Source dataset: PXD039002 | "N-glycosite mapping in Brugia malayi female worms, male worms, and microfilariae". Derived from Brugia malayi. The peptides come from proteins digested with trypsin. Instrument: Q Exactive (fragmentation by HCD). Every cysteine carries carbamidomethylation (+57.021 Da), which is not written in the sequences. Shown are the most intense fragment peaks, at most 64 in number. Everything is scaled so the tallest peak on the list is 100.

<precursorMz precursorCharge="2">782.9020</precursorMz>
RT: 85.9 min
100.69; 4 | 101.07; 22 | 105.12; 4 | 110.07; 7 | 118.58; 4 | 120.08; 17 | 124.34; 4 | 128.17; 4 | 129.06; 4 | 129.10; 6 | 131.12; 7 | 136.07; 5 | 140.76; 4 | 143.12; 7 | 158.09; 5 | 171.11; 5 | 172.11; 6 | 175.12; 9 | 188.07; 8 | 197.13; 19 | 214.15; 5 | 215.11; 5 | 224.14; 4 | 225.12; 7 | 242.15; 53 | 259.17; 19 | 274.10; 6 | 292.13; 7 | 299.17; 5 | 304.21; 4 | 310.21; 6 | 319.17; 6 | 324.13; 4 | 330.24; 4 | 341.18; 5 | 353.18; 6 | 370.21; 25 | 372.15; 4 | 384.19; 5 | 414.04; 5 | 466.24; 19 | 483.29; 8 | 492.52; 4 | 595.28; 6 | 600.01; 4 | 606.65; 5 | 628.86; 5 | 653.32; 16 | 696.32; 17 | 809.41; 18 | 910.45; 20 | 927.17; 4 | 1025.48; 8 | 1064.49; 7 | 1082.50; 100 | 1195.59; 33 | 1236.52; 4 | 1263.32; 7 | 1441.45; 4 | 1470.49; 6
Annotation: 175.12 y1 +R, 319.17 y3 +SG, 466.24 y4 +F, 595.28 y5 +E, 696.32 y6 +T, 809.41 y7 +I, 910.45 y8 +T, 1025.48 y9 +D, 1082.50 y10 +G, 1195.59 y11 +I, 129.06 b2 +AG, 242.15 b3 +L, 370.21 b4 +Q, 483.29 b5 +I, 158.09 y1-NH3, 215.11 y2-NH3, 1064.49 y10-H2O, 653.32 y12-H2O(2+), 224.14 b3-H2O, 353.18 b4-NH3, 101.07 a2, 214.15 a3, 143.12 GL-CO internal, 171.11 GL internal, 274.10 GDT internal, 292.13 FSG internal, 299.17 GLQ internal, 120.08 immonium F
Best candidate: AGLQIGDTITEFSGR - 99%
Theoretical neutral mass: 1563.7893 Da
Matched intensity: 70%
Cleavages seen: 12 of 14
Species: Brugia malayi
Order not shown by the fragments: A1-G2, S13-G14